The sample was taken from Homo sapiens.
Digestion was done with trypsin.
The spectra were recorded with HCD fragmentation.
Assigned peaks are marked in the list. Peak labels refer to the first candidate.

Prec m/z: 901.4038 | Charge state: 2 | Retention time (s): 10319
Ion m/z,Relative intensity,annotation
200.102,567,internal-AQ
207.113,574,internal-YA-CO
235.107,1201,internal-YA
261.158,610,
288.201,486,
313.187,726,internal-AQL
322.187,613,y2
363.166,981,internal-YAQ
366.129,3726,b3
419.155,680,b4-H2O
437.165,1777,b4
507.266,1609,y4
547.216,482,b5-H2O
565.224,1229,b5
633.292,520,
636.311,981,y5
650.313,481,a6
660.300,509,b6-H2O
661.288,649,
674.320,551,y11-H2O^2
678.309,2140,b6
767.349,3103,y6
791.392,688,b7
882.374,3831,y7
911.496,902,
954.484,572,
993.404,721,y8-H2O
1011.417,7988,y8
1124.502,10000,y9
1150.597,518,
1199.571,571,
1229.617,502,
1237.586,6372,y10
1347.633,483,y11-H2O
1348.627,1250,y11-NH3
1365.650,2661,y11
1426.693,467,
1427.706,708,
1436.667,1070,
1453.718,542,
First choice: SDYAQLLEDMQ(deam)NAFR
P(correct): 0.98
PTMs: deamidation on Q11; Formula: C77H116N20O28S; Calculated monoisotopic mass: 1800.7989 Da; Error: -3.2 ppm; From protein: V-type proton ATPase catalytic subunit A (ATP6V1A, P38606); Position in protein: 599-613; Taxon: Homo sapiens; Observed mass: 1800.793 Da; Order taken from the database: S1-Y3, N12-A13, F14-R15